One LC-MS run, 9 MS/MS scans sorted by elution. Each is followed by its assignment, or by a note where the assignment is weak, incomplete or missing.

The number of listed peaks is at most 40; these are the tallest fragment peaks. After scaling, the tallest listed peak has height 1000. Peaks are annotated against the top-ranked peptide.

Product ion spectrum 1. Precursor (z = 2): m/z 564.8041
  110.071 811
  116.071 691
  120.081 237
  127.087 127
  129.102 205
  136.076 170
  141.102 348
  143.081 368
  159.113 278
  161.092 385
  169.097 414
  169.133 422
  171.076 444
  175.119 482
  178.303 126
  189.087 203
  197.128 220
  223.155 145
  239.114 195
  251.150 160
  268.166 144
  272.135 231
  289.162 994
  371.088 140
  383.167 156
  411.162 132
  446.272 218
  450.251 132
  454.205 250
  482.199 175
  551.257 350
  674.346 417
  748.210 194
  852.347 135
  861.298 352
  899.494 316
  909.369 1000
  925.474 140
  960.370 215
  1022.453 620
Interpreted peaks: no assignments
Shortlist: unidentified
Neutral mass: 1127.594 Da

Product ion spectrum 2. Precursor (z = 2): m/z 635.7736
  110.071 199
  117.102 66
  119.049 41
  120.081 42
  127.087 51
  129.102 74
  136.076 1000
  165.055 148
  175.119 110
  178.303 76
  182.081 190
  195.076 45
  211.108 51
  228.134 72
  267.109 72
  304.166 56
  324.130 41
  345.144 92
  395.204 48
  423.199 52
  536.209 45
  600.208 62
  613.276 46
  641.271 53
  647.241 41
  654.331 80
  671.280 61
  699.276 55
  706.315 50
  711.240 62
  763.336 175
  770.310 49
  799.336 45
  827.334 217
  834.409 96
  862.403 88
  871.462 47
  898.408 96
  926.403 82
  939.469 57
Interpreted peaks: Imm-H 110.071 | Imm-Y 136.076 | y1 182.081 | b2-17 211.108 | b2 228.134 | internal-EH 267.109 | internal-HEG 324.130 | y2 345.144 | internal-HEGV 423.199 | a5 613.276 | b5 641.271 | b6-64 706.315 | b7-64 763.336 | b6 770.310 | a7 799.336 | b7 827.334 | b8-64 862.403 | a8 898.408 | b8 926.403
Shortlist:
#1 VQM[Oxidation]EHEGVYY, probability 0.99
Modifications: oxidation on M3
Theoretical neutral mass: 1269.5336 Da
Precursor mass error: -0.7 ppm
Share of listed intensity explained: 66%
Bonds covered: 6 of 9
Protein: Basement membrane-specific heparan sulfate proteoglycan core protein-like (O3P69_003489, A0AAW0UHW4)
Neutral mass: 1269.533 Da

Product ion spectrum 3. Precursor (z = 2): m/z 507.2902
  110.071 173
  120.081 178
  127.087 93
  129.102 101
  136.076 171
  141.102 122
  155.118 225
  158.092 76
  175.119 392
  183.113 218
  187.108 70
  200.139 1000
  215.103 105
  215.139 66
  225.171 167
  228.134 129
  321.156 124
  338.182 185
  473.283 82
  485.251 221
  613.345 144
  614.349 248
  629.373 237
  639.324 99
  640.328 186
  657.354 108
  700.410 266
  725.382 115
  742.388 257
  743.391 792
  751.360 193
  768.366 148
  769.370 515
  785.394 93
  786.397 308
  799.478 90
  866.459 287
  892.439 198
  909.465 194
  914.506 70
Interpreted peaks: y1-17 158.092 | y1 175.119 | a2 187.108 | b2 215.103 | y4 473.283 | y6 629.373 | y7 700.410 | y8 799.478 | y9 914.506
Shortlist:
#1 VDVAGVAQVR, probability 0.99
Modifications: none
Theoretical neutral mass: 1012.5665 Da
Precursor mass error: -0.7 ppm
Share of listed intensity explained: 16%
Bonds covered: 6 of 9
Protein: Tyrosinase copper-binding domain-containing protein (O3P69_015072, A0AAW0T4A0)
Neutral mass: 1012.566 Da

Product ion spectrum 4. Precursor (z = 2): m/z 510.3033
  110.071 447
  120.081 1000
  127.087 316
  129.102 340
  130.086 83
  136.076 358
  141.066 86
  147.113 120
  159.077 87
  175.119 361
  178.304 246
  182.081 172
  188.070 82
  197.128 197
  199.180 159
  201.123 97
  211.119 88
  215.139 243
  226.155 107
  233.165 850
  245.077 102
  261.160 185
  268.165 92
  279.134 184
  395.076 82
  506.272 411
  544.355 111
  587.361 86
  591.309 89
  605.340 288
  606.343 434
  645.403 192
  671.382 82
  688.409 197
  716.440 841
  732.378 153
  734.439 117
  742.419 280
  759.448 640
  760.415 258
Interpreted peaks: Imm-F 120.081 | y1 175.119 | a2 233.165 | b2 261.160 | y4 587.361 | y5-17 671.382 | y5 688.409 | y6-17 742.419 | y6 759.448
Shortlist:
#1 FIATLK[Carbamyl]QR, probability 0.80
#2 another sequence or form, probability 0.20
Neutral mass: 1018.592 Da

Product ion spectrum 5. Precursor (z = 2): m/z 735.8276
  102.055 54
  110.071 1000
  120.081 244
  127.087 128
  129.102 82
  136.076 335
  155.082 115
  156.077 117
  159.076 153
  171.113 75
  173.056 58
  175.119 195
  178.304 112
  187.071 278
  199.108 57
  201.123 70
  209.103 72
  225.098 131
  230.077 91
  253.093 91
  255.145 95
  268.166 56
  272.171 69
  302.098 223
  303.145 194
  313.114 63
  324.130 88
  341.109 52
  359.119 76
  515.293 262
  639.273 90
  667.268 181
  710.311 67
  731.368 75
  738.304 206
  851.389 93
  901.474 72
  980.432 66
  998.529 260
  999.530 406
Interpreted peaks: Imm-E 102.055 | Imm-H 110.071 | Imm-F 120.081 | a2 159.076 | b2 187.071 | internal-HA 209.103 | internal-SH 225.098 | internal-DH 253.093 | b3 302.098 | y2 303.145 | internal-DHA 324.130 | a6 639.273 | b6 667.268 | a7 710.311 | b7 738.304 | b8 851.389 | b9 980.432
Shortlist:
#1 DADLDHAIETSHF, probability 0.99
Modifications: none
Theoretical neutral mass: 1469.6423 Da
Precursor mass error: -1.1 ppm
Share of listed intensity explained: 53%
Bonds covered: 7 of 12
Protein: aldehyde dehydrogenase (NAD(+)) (O3P69_009466, A0AAW0SVM7)
Neutral mass: 1469.641 Da

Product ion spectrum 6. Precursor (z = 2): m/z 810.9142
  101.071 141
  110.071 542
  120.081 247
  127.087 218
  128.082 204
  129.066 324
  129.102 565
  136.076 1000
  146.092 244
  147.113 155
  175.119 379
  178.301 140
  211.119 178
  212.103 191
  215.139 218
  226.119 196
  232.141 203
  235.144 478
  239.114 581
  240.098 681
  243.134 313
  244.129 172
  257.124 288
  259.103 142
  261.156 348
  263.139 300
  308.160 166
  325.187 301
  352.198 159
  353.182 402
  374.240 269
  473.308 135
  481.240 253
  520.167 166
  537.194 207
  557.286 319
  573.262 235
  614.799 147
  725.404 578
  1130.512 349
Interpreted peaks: a1 101.071 | y1-18 129.102 | Imm-Y 136.076 | y1 147.113 | internal-IE-28 215.139 | b2-18 239.114 | b2-17 240.098 | internal-IE 243.134 | y2-17 244.129 | b2 257.124 | internal-SGN 259.103 | y2 261.156 | b3-18 352.198 | b3-17 353.182 | y3 374.240 | y4 473.308 | b4-18 481.240 | b10-18 1130.512
Shortlist:
#1 QQIELSGNYDVLNK, probability 0.90
Modifications: none
Theoretical neutral mass: 1619.8155 Da
Precursor mass error: -1.0 ppm
Share of listed intensity explained: 51%
Bonds covered: 5 of 13
Neutral mass: 1619.814 Da

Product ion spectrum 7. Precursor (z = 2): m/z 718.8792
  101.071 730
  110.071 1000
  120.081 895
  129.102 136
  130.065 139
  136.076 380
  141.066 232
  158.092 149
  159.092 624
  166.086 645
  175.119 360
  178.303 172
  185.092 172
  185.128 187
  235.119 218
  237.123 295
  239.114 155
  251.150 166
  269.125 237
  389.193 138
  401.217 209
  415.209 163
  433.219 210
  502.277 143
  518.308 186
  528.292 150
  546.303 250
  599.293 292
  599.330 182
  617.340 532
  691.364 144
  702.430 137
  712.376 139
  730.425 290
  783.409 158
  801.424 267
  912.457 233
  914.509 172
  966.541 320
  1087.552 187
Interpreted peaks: Imm-Q 101.071 | Imm-H 110.071 | Imm-F 120.081 | b2-18 141.066 | y1 166.086 | y2 237.123 | b3-18 269.125 | internal-PPHT 433.219 | internal-PPHTI 546.303 | internal-PPHTIA 617.340 | y9 966.541 | b11 1087.552
Shortlist:
#1 ASQPSPPHTIALAF, probability 0.70
#2 another sequence or form, probability 0.30
Neutral mass: 1435.744 Da

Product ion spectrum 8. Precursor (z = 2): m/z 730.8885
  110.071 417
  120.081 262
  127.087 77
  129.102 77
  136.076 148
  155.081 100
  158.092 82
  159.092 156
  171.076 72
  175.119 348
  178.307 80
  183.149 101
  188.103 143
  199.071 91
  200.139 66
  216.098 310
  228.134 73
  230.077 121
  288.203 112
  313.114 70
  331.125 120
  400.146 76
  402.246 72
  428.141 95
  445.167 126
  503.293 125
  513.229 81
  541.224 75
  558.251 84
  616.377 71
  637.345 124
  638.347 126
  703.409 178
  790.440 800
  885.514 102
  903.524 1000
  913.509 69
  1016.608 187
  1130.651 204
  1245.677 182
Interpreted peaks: y1-17 158.092 | y1 175.119 | a2 188.103 | b2-17 199.071 | internal-NI-28 200.139 | b2 216.098 | internal-NI 228.134 | internal-DN 230.077 | y2 288.203 | b3-18 313.114 | b3 331.125 | y3 402.246 | b4-17 428.141 | b4 445.167 | y4 503.293 | b5-17 541.224 | b5 558.251 | y5 616.377 | y6 703.409 | y7 790.440 | y8-18 885.514 | y8 903.524 | y9 1016.608 | y10 1130.651 | y11 1245.677
Shortlist:
#1 NTDNIISSITNLR, probability 0.99
Modifications: none
Theoretical neutral mass: 1459.7631 Da
Precursor mass error: -0.4 ppm
Share of listed intensity explained: 71%
Bonds covered: 11 of 12
Protein: 4-hydroxyphenylpyruvate dioxygenase (O3P69_012295, A0AAW0TD98)
Neutral mass: 1459.762 Da

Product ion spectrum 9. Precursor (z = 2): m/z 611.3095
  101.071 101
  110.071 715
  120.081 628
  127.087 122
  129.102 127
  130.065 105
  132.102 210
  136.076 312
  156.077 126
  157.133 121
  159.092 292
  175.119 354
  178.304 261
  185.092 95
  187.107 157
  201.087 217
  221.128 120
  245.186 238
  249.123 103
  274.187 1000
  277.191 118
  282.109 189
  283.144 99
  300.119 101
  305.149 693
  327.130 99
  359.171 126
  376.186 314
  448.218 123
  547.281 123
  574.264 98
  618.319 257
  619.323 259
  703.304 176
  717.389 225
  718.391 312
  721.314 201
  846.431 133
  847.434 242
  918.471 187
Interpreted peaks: Imm-Y 136.076 | y1 175.119 | y2 274.187 | b2 305.149 | b3 376.186 | y5 547.281 | y6 618.319 | y7 717.389 | y8 846.431
Shortlist:
#1 [Formyl]-YLAEVATGDVR, probability 0.85
#2 another sequence or form, probability 0.15
Modifications: formylation on the N-terminus
Theoretical neutral mass: 1220.6037 Da
Precursor mass error: +0.6 ppm
Share of listed intensity explained: 36%
Bonds covered: 7 of 10
Neutral mass: 1220.604 Da

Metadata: The sample under study is from Scylla paramamosain. Label-free proteomics of mud crab gills to study responses to low (5 ppt) and high (33 ppt) salinity compared with 25 ppt control, after 6 hours and 10 days of exposure. Three individuals per group were sampled. The digestion used trypsin. Precursors were fragmented using HCD; instrument: Orbitrap Fusion Lumos.